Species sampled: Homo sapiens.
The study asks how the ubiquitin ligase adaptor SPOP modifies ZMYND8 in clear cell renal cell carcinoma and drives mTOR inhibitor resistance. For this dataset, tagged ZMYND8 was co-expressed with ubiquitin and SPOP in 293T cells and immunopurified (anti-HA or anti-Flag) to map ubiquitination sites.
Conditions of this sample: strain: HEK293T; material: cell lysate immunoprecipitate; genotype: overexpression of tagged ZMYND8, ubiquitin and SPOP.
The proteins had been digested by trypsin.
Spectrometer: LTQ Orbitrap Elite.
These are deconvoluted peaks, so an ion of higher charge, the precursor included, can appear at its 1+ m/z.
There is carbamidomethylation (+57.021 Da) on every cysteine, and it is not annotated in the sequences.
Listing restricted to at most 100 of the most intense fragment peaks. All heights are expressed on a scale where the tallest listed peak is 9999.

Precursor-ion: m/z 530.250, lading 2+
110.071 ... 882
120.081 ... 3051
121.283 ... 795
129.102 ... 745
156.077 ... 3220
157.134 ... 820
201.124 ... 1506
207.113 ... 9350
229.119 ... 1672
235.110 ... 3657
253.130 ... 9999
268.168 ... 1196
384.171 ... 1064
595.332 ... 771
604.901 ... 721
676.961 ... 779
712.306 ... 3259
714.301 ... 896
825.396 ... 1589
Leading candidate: SFLDNVMPH, almost certain, 99%
PTMs: none | Elemental formula: C47H70N12O14S | Backbone bonds with an ion: 5 of 8 | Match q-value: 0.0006 | Protein: Trinucleotide repeat-containing gene 6A protein (TNRC6A, Q8NDV7) | Protein positions: 1485-1493 | Species: Homo sapiens | Order not shown by the fragments: S1-F2, D4-V6
Marked peaks: 253.130 [y_2]; 207.113 [a_2]; 235.110 [b_2]; 712.306 [y_6]; 156.077 [y_1]; 120.081 [immonium F]; 229.119 [int LD]; 825.396 [y_7]; 201.124 [int LD-CO]; 384.171 [y_3]; 110.071 [immonium H]